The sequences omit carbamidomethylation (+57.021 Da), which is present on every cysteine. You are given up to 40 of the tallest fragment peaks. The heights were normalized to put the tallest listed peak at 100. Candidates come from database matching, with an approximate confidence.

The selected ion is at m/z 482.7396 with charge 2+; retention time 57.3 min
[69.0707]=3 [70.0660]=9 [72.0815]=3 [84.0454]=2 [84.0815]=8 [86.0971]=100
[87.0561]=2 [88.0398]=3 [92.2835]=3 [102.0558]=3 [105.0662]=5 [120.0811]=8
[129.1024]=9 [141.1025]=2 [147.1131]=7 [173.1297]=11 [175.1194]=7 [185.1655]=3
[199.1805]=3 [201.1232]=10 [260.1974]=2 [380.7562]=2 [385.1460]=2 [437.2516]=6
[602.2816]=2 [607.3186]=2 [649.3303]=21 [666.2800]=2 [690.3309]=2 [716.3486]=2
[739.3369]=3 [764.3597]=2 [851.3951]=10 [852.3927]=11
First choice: ISDPDYVR
Confidence in the match: 0.98
Runners-up: none close
Chemical formula: C42H65N11O15
Residues the ladder does not order: P4-D5, Y6-V7
Peak annotations:
ion	m/z
imm(P)	70.0660
imm(V)	72.0815
imm(L/I)	86.0971
imm(D)	88.0398
a2	173.1297
y1	175.1194
b2	201.1232
y3	437.2516
y5	649.3303
y6	764.3597
y7	851.3951
y7 isotope	852.3927

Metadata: The sample: organism: Thalassiosira pseudonana; strain: CCMP1335; material: whole cells; treatment: zinc added (no cobalt); time: log phase; medium: EDTA-buffered trace metal seawater medium. Enzyme used for proteolysis: trypsin. MS used: Q Exactive.